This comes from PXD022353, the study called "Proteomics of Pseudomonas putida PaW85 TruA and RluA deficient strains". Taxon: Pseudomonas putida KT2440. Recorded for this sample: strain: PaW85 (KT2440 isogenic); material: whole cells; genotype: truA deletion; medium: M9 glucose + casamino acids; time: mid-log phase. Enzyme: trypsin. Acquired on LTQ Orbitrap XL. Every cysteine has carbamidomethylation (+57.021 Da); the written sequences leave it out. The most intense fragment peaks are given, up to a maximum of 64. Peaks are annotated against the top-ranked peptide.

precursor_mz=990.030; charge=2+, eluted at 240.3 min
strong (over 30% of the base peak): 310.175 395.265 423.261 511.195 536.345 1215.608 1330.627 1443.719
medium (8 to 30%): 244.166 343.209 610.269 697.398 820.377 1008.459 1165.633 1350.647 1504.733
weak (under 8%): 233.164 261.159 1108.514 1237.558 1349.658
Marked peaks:
244.17,y2 +PK
1215.61,y12
1330.63,y13 +D
1443.72,y14 +L
310.18,b3 +Q(-17.03)VV
423.26,b4 +L
536.35,b5 +I
395.27,a4
Best hit: Q(-17.03)VVLILDPQAVASTDMAPK
ID confidence: 40%
Neutral mass: 1978.045 Da